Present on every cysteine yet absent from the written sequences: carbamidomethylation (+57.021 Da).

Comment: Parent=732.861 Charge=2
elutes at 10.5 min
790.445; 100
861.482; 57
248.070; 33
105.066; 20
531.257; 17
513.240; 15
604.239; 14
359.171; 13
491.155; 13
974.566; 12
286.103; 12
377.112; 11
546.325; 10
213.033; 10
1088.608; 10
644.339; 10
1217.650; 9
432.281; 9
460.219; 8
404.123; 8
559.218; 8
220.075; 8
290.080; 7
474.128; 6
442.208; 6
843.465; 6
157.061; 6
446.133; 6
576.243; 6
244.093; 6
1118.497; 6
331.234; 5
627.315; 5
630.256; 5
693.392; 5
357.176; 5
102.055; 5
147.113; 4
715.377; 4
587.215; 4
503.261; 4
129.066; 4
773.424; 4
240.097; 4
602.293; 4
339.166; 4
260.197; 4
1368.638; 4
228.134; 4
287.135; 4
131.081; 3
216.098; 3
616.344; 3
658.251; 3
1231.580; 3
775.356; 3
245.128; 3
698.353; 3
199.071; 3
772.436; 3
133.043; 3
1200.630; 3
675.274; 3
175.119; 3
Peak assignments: y7 at 790.45; y8 at 861.48; b2 at 248.07; internal PFNTA at 531.26; b5 at 604.24; internal PFN at 359.17; b4 at 491.16; y9 at 974.57; b3 at 377.11; y5 at 546.33; y10 at 1088.61; internal PFNTAL at 644.34; y11 at 1217.65; y4 at 432.28; internal PFNT at 460.22; internal CEN at 404.12; a2 at 220.08; internal CE at 290.08; b4-NH3 at 474.13; y8-H2O at 843.47; a5 at 576.24; internal EN at 244.09; y3 at 331.23; y6 at 693.39; internal ENL at 357.18; imm. E at 102.06; y1 at 147.11; b5-NH3 at 587.22; y7-NH3 at 773.42; internal ENL-H2O at 339.17; y2 at 260.20; internal NL at 228.13; internal NTA at 287.14; internal NT at 216.10; b6-NH3 at 658.25; internal PF at 245.13; y7-H2O at 772.44; imm. C(cam) at 133.04; y11-NH3 at 1200.63; b6 at 675.27
Ranking:
* SCENLAPFNTALK (prob. 0.99)
PTMs: only the fixed ones
Elemental formula: C63H101N17O21S
Theoretical neutral mass: 1463.7079 Da
Backbone bonds with an ion: 11 of 12
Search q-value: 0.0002
Order not shown by the fragments: S1-C2

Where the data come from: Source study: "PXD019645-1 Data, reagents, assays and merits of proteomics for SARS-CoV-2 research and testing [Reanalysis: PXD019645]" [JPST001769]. Peptides were produced with trypsin as the protease. Instrument | Orbitrap Fusion Lumos.